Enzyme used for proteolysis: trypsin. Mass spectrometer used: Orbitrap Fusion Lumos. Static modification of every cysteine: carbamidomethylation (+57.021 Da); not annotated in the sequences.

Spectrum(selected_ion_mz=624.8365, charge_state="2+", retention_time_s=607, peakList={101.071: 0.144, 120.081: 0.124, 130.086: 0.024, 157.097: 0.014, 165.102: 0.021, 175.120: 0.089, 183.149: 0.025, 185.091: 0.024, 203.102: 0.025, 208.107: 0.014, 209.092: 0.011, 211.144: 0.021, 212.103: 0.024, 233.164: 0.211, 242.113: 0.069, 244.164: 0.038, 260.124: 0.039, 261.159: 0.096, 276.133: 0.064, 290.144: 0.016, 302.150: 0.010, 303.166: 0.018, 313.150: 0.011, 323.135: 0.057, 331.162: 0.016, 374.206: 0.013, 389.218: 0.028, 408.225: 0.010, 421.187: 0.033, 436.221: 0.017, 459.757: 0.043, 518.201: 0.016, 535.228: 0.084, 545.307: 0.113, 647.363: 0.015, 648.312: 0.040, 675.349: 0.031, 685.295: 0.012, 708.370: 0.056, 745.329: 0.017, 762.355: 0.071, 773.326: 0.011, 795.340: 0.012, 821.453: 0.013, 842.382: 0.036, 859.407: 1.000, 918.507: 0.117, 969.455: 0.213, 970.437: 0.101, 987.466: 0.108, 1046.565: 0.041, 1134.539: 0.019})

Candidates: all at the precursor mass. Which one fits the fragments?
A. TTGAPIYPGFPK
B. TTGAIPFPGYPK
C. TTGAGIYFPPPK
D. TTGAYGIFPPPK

TTGAPIYPGFPK, listed as A.

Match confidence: confident
Assigned peaks:
y2	244.164
y5	545.307
y6	708.370
y7	821.453
y8	918.507
y8++	459.757
y10	1046.565
b2	203.102
b3	260.124
b4	331.162
y1-NH3	130.086
y3-NH3	374.206
b2-H2O	185.091
b3-H2O	242.113
b4-H2O	313.150
a4	303.166
internal PGF	302.150
internal PIYPGF	675.349
imm F	120.081